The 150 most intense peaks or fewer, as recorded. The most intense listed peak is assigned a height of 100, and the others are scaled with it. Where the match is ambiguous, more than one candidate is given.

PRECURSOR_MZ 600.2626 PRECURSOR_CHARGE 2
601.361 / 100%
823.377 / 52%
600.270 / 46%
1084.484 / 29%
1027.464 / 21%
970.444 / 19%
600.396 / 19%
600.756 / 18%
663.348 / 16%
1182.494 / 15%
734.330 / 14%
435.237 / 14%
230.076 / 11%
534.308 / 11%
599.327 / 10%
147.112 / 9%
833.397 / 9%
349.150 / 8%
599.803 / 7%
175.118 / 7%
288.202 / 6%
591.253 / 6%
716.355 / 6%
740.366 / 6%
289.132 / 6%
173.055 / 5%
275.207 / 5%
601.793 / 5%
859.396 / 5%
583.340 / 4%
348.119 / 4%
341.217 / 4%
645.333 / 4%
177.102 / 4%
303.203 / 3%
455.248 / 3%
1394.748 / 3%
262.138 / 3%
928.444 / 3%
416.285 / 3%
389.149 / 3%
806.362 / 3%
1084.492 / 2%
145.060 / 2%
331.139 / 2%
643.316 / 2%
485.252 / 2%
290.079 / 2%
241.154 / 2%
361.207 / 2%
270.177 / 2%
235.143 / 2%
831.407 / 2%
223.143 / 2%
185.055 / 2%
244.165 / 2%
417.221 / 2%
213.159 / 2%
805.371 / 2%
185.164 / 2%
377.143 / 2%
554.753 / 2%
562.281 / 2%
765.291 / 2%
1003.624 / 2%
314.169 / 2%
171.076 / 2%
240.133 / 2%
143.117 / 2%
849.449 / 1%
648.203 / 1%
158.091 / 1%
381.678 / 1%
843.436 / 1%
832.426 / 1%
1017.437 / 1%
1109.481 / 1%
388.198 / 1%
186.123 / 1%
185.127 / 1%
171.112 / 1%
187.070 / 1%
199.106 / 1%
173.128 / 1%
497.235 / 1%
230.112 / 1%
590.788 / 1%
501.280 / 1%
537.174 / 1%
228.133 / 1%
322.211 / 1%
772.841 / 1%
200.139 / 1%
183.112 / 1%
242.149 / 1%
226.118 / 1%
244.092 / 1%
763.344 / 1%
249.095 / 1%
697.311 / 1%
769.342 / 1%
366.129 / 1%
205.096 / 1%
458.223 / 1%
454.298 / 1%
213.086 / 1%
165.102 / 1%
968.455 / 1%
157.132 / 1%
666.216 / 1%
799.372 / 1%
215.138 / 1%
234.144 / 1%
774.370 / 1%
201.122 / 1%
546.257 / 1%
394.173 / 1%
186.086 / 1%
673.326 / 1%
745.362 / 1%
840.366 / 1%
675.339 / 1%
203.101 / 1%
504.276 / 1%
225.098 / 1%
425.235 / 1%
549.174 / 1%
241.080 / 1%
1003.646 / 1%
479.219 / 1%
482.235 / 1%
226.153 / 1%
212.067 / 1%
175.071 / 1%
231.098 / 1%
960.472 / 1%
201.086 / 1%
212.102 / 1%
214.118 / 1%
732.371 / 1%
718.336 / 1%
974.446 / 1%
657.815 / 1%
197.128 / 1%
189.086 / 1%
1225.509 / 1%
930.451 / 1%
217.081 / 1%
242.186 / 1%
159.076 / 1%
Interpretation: DGGFC[Carbamidomethyl]EVC[Carbamidomethyl]KK, 0.99
Theoretical neutral mass: 1198.5111 Da | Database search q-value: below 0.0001 | Source protein: Prosaposin (PSAP, P07602) | Organism: Homo sapiens | Order not fixed by the main ion series: none
Identified fragments: 145.060 (a2); 147.112 (y1); 173.055 (b2); 177.102 (int. GF-CO); 205.096 (int. GF); 212.067 (b3-H2O); 230.076 (b3); 275.207 (y2); 289.132 (int. C[Carbamidomethyl]K); 290.079 (int. C[Carbamidomethyl]E); 349.150 (a4); 377.143 (b4); 388.198 (int. VC[Carbamidomethyl]K); 389.149 (int. C[Carbamidomethyl]EV); 435.237 (y3); 534.308 (y4); 537.174 (b5); 591.253 (precursor-H2O++); 645.333 (y5-H2O); 648.203 (b6-H2O); 663.348 (y5); 666.216 (b6); 765.291 (b7); 805.371 (y6-H2O); 823.377 (y6); 970.444 (y7); 1027.464 (y8); 1084.492 (y9)

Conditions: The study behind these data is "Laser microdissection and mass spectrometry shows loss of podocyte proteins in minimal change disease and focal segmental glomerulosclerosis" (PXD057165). Organism: Homo sapiens. Experimental condition: material: kidney glomeruli (laser-microdissected, FFPE biopsy); clinical group: membranous nephropathy. Protein digestion was performed with trypsin. Measurements were performed with Q Exactive as the instrument.